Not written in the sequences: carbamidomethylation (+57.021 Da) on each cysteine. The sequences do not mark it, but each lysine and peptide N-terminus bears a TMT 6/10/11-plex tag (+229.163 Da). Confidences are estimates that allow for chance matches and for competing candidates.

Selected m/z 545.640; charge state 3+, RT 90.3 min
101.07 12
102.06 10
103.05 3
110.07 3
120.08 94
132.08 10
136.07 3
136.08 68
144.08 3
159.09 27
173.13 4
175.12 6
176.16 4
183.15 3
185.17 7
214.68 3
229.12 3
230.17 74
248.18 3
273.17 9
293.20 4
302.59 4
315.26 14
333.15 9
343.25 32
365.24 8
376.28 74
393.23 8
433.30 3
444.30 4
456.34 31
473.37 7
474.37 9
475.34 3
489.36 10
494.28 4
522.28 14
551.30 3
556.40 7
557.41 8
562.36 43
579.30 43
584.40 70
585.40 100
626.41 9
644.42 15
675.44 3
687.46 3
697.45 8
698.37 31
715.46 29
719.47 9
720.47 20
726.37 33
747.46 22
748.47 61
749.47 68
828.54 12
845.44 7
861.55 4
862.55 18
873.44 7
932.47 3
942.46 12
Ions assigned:
120.08  F immonium
376.28  y1
230.17  whole tag
136.08  Y immonium
579.30  b3
562.36  y2
726.37  b4
698.37  a4
159.09  W immonium
522.28  b2
942.46  b6-18
102.06  E immonium
273.17  y2-17^2+
393.23  b1
365.24  a1
873.44  b5
845.44  a5
494.28  a2
675.44  y3
551.30  a3
Possible identities: {"YEGFFSLWK": 0.99}
Mods: only the fixed ones | Bond coverage: 8 of 8 | Source protein: Mitochondrial 2-oxoglutarate/malate carrier protein (Slc25a11, Q9CR62) | Location: 272-280 | Protein's organism: Mus musculus | Precursor neutral mass: 1633.898 Da

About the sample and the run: The sample originates from Mus musculus. The sample: material: skeletal muscle. Digestion protease: trypsin. Instrument used: Q Exactive HF.